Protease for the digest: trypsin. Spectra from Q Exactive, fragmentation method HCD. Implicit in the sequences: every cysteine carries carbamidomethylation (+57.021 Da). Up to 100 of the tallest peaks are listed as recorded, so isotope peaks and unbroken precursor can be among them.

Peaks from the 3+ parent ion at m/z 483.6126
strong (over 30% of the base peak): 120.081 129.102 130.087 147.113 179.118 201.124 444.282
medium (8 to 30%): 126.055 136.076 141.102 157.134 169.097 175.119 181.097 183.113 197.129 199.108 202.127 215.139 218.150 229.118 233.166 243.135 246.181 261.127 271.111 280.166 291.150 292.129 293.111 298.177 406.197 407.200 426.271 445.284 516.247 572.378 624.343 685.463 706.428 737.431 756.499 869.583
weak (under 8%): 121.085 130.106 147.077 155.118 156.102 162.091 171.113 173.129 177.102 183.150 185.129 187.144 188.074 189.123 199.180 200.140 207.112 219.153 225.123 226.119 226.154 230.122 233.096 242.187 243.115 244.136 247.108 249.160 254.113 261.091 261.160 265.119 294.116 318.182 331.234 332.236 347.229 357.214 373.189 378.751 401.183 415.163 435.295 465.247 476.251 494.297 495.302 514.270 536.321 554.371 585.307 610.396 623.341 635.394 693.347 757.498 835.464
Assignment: [Acetyl]-M[Oxidation]VSGFIALKPTVK
Probability correct: 80%
Other contenders: n/a
Observed mass: 1447.816 Da
Fragment ions: F immonium = 120.081; F immonium isotope = 121.085; y1-H2O = 129.102; y1-NH3 = 130.087; y1-H2O isotope = 130.106; y1 = 147.113; b2-CH4SO = 225.123; y2 = 246.181; a2 = 261.127; b2-H2O = 271.111; internal PTV-H2O = 280.166; internal SGF = 292.129; internal PTV = 298.177; internal GFI = 318.182; y3 = 347.229; y7 2+ = 378.751; b4-H2O = 415.163; y4-H2O = 426.271; y8 2+ = 435.295; y4 = 444.282; internal FIAL = 445.284; b5-CH4SO = 516.247; y5-H2O = 554.371; y5 = 572.378; y6 = 685.463; y7 = 756.499; y7 isotope = 757.498; y8 = 869.583